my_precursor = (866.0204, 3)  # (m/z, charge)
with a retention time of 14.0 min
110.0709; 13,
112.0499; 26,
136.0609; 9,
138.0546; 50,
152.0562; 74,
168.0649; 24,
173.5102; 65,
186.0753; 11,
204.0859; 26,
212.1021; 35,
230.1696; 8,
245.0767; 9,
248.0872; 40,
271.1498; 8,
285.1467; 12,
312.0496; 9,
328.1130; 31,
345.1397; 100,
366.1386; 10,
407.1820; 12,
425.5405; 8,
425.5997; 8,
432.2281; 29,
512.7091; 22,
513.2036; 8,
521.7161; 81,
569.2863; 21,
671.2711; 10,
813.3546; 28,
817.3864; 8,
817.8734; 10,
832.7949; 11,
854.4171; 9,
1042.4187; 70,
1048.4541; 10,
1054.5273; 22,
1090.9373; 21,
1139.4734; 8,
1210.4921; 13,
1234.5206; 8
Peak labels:
ion	m/z
y2 +ND	248.0872
y3 +P	345.1397
b2 +(tmt)-SD	432.2281
b3 +H	569.2863
b3++	285.1467
b5 +ED	813.3546
b5++	407.1820
b7 +ND	1042.4187
b7++	521.7161
b8 +P	1139.4734
b10++ +SD	671.2711
b18++	1090.9373
y3-NH3	328.1130
b7-H2O++	512.7091
b7-NH3++	513.2036
int. PN	212.1021
int. ED	245.0767
Imm-H	110.0709
whole tag	230.1696
Candidate: (tmt)-SDHEDNDPSDVDQHSGSEAPND - strong
Modified residues: a TMT 6/10/11-plex tag on the N-terminus | Molecular formula: C99[13C]4H151N30[15N]O48 | Calculated mass: 2595.0432 Da | Precursor mass error: -1.5 ppm | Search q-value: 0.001 | Species: Homo sapiens | Neutral mass: 2595.039 Da | Stretches of unproven order: S1-D2, E4-D5, N6-D7, S9-D10, V11-E18, N21-D22

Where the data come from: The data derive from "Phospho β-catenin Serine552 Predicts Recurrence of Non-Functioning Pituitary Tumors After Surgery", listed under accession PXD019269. Sample source (organism): Homo sapiens. Sample conditions: material: pituitary tumour tissue; clinical group: non-functioning pituitary tumour; extract: TiO2 phosphopeptide enrichment; tmt channels: non-invasive/non-recurrent (126), invasive (127, 129), recurrent (130); fraction: bRPLC fraction 4. The digesting enzyme was trypsin. Acquired on LTQ Orbitrap with HCD.